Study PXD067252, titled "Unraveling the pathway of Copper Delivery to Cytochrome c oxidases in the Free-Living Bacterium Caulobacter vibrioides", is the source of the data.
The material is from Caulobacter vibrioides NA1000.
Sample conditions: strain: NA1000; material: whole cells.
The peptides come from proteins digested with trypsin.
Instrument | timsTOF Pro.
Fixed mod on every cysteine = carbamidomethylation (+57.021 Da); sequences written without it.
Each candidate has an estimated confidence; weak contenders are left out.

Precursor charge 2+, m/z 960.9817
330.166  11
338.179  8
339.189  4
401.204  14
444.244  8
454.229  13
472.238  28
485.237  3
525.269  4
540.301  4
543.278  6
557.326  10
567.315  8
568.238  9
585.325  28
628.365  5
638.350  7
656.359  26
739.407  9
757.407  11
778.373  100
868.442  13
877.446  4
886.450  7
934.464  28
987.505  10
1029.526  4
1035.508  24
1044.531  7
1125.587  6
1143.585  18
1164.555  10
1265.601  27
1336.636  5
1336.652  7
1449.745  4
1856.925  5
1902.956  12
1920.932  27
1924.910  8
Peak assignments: y2+ 338.18, y4+ 568.24, y6+ 778.37, y7+ 877.45, y8+ 934.46, y9+ 1035.51, y10+ 1164.56, y11+ 1265.60, y12+ 1336.64, y13+ 1449.75, b3+ 330.17, b4+ 401.20, b5+ 472.24, b6+ 585.33, b7+ 656.36, b8+ 757.41, b9+ 886.45, b10+ 987.51, b11+ 1044.53, b12+ 1143.59, b5-H2O+ 454.23, b6-H2O+ 567.32, b7-H2O+ 638.35, b8-H2O+ 739.41, b9-H2O+ 868.44, b12-H2O+ 1125.59, a5+ 444.24, a6+ 557.33, a7+ 628.37
Likeliest peptide: SEIAALATETGVPIDDYR 99%
Theoretical neutral mass: 1919.9476 Da
Error: +0.6 ppm
Explained intensity: 85%
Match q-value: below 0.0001
Protein match: RNA polymerase sigma factor RpoD (rpoD, P52324)
Position in protein: 381-398
Protein's organism: Caulobacter vibrioides
Residues whose order the peaks leave open: S1-I3, P13-I14, Y17-R18